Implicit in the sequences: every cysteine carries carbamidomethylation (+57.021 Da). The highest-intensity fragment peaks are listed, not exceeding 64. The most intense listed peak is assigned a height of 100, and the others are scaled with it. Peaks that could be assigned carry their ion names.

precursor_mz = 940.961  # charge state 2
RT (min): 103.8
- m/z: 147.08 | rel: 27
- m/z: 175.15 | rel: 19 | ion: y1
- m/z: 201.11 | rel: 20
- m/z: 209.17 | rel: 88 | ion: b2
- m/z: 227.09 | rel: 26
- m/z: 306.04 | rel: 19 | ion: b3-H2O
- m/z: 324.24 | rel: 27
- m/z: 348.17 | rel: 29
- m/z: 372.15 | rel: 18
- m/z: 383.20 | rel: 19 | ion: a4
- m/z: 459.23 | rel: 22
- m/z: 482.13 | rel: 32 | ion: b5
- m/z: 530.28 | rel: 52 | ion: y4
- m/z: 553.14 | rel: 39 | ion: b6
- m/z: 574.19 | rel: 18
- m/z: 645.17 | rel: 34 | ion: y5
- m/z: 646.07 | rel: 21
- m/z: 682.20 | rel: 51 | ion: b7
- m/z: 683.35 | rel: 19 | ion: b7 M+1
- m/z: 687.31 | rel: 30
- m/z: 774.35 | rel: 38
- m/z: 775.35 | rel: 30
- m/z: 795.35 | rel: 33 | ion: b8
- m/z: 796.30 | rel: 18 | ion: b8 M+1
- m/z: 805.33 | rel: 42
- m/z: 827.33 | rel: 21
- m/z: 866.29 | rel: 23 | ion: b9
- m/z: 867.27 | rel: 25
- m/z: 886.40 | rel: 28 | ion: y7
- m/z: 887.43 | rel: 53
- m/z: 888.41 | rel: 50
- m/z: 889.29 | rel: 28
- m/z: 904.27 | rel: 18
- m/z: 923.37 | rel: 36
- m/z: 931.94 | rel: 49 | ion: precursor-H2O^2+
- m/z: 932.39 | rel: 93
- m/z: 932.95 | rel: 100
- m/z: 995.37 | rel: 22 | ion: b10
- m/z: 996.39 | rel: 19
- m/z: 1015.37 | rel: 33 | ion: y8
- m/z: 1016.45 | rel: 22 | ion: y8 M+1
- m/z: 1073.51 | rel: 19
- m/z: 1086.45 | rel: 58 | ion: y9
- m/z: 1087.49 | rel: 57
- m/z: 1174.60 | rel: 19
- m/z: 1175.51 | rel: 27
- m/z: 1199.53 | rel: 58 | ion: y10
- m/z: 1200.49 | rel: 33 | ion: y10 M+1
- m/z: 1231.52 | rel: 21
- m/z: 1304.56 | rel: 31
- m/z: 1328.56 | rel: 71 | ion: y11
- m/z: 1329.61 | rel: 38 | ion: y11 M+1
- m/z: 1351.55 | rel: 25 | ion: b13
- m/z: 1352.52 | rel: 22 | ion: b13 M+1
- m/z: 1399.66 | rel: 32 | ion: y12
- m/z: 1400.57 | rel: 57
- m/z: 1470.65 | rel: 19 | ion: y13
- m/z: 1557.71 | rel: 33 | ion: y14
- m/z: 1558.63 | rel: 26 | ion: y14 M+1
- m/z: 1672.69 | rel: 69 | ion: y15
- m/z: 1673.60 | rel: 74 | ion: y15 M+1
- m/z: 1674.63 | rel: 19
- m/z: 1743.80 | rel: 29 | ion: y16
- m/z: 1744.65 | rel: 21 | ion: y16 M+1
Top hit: HADSAAELAEQIDNLQR
Confidence: 99%
Lower-ranked matches: none found
PTMs: none; Matched intensity: 54%; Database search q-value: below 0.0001; Neutral mass: 1879.907 Da

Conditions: The biological material was derived from Mus musculus. Proteolytic enzyme: trypsin. Fragmentation by HCD; spectra measured on Orbitrap Fusion Lumos. Low-resolution MS/MS; allow 0.5 m/z on fragment masses.